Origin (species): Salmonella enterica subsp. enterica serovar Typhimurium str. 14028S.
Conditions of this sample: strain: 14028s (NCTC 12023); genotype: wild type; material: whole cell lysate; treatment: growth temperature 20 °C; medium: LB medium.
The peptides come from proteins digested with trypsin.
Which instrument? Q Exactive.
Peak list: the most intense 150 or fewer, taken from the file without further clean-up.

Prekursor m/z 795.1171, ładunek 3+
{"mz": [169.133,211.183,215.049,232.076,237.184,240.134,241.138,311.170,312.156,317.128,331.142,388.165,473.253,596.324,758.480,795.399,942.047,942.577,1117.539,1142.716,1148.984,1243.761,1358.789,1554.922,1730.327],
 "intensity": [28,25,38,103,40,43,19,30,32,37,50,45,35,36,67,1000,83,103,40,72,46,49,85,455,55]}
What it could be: {"AC[Carbamidomethyl]VGIITNPVN[Deamidated]TTVAIAAEVLKK": 0.85}
Modifications: carbamidomethylation on C2 and deamidation on N11
Theoretical neutral mass: 2382.3192 Da
Explained intensity: 44%
Neutral mass: 2382.329 Da
Residues the ladder does not order: A1-C2, I6-N8, P9-V10, T13-I16, A17-K23
Identified fragments: 232.076 b2, 311.170 internal NPV, 312.156 internal PVN[Deamidated], 317.128 internal C[Carbamidomethyl]VG, 331.142 b3, 388.165 b4, 596.324 b6-H2O, 758.480 y7, 942.047 y18(2+), 1142.716 y11, 1243.761 y12, 1358.789 y13, 1554.922 y15